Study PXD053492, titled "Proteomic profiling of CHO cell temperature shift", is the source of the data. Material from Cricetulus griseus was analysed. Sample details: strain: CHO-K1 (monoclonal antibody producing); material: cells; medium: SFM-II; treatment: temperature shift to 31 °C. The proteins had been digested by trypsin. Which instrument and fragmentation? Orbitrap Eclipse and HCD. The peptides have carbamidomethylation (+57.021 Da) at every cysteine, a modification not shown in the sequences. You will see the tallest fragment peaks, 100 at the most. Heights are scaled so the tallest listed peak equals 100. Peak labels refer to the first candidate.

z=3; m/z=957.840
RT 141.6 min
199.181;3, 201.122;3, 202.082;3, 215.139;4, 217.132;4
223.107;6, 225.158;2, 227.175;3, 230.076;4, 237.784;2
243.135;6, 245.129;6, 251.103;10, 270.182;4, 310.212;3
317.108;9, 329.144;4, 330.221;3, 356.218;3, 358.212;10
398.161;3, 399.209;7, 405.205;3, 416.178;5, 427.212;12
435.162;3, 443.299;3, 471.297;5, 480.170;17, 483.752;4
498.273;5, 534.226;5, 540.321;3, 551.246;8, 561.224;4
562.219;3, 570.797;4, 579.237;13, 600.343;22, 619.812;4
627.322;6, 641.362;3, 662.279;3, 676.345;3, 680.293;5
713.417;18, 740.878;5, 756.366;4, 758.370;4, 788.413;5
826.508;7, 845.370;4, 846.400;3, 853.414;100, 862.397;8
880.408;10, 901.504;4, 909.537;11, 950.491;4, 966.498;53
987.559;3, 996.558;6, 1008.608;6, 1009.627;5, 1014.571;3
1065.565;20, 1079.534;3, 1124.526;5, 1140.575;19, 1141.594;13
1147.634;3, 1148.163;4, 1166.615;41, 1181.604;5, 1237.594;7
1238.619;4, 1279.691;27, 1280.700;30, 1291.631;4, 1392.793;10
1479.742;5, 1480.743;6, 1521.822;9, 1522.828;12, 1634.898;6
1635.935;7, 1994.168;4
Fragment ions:
- 399.209: y3
- 498.273: y4
- 627.322: y5
- 756.366: y6
- 853.414: y7
- 427.212: y7++
- 966.498: y8
- 483.752: y8++
- 1065.565: y9
- 1166.615: y10
- 1279.691: y11
- 1392.793: y12
- 1521.822: y13
- 1634.898: y14
- 996.558: y17++
- 251.103: b2
- 480.170: b4
- 579.237: b5
- 680.293: b6
- 880.408: b8
- 1124.526: b10
- 1237.594: b11
- 1479.742: b13
- 245.129: y2-NH3
- 987.559: y17-H2O++
- 561.224: b5-H2O
- 562.219: b5-NH3
- 662.279: b6-H2O
- 862.397: b8-H2O
- 223.107: a2
- 551.246: a5
- 199.181: internal-LL-CO
- 201.122: internal-VT
- 202.082: internal-SN
- 215.139: internal-LT
- 227.175: internal-LL
- 230.076: internal-ND
- 243.135: internal-LE
- 310.212: internal-VLP
- 317.108: internal-SND
- 329.144: internal-NDV
- 356.218: internal-LLE
- 358.212: internal-LPF
- 416.178: internal-SNDV
- 471.297: internal-LPFL
- 713.417: internal-PFLLEI
- 1280.700: y11 isotope
- 1480.743: b13 isotope
- 1522.828: y13 isotope
Putative peptide: YSNDVTSLPFLLEILTVLPEEVHSR [0.99]
Modified residues: none
Theoretical neutral mass: 2870.5066 Da
Explained intensity: 73%
Bonds covered: 18 of 24
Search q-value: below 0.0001
Observed mass: 2870.498 Da